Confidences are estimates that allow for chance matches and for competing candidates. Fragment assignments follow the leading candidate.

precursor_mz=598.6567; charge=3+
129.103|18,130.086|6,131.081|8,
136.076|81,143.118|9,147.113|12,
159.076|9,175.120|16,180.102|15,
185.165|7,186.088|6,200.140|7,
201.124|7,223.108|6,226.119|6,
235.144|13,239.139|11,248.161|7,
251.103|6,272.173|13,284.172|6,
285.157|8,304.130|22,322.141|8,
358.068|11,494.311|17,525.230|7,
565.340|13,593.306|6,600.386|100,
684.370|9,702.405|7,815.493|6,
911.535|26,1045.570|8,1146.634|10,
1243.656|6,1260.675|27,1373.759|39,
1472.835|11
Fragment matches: 147.113 y1 +K, 284.172 y2 +H, 494.311 y4 +PL, 702.405 y6 +HA, 815.493 y7 +L, 1146.634 y10 +TTE, 1260.675 y11 +N, 1373.759 y12 +L, 1472.835 y13 +V, 159.076 b2 +AS, 322.141 b3 +Y, 129.103 y1-H2O, 130.086 y1-NH3, 1243.656 y11-NH3, 304.130 b3-H2O, 131.081 a2, 223.108 int(SY-CO), 251.103 int(SY), 136.076 Imm-Y
Putative peptide: ASYVLNTTELHAPLHK
Match probability: 0.99
Elemental formula: C81H128N22O24 | Calculated mass: 1792.9472 Da | Intensity explained: 50% | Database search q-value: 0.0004 | Source protein: serine-type D-Ala-D-Ala carboxypeptidase (dacA, A0A7H8UMW0) | Protein positions: 339-354 | Order not fixed by the main ion series: A1-S2, T7-E9, H11-A12, P13-L14

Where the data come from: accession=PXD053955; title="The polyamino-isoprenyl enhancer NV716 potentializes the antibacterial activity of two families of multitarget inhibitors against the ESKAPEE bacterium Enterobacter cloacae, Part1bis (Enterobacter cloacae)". Sample organism: Enterobacter cloacae. Sample details: strain: ATCC 23355; material: cell lysate; extract: streptavidin enrichment of click-labelled proteins. The peptides result from digestion with trypsin. Tandem mass spectra were obtained on Q Exactive Plus. Where isotope peaks gave a fragment's charge, it was converted to its singly charged m/z.